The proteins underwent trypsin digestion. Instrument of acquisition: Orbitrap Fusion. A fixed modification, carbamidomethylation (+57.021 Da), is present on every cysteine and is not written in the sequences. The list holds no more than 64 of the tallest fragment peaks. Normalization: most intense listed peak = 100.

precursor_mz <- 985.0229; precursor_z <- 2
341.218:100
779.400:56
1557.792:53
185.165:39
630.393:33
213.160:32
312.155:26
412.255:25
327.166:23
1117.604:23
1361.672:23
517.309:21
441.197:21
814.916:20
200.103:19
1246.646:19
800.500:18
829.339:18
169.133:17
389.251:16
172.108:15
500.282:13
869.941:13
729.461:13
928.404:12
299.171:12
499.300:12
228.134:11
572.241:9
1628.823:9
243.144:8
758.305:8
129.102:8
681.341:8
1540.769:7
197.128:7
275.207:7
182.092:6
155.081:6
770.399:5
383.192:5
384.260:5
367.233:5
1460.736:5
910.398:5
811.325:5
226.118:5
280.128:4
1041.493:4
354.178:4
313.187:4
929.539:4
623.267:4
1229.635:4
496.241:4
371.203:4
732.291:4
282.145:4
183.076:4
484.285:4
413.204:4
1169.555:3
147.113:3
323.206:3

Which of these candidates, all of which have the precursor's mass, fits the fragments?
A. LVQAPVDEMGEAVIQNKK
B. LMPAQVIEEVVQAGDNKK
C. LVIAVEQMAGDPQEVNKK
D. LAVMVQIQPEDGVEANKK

Chosen: A (LVQAPVDEMGEAVIQNKK).

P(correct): 99%
Fragment matches: 147.113 y(1) | 275.207 y(2) | 389.251 y(3) | 517.309 y(4) | 630.393 y(5) | 729.461 y(6) | 800.500 y(7) | 929.539 y(8) | 1117.604 y(10) | 1246.646 y(11) | 1361.672 y(12) | 681.341 y(12)²⁺ | 1460.736 y(13) | 1557.792 y(14) | 779.400 y(14)²⁺ | 1628.823 y(15) | 814.916 y(15)²⁺ | 213.160 b(2) | 341.218 b(3) | 412.255 b(4) | 1169.555 b(11) | 129.102 y(1)-H2O | 499.300 y(4)-H2O | 500.282 y(4)-NH3 | 1540.769 y(14)-NH3 | 770.399 y(14)-H2O²⁺ | 869.941 y(16)-H2O²⁺ | 323.206 b(3)-H2O | 185.165 a(2) | 384.260 a(4) | 169.133 int. PV-CO | 172.108 int. QA-CO | 197.128 int. PV | 200.103 int. QA | 228.134 int. VQ | 243.144 int. NK | 299.171 int. VQA | 312.155 int. PVD | 371.203 int. QNK | 383.192 int. APVD | 441.197 int. PVDE | 484.285 int. IQNK | 572.241 int. PVDEM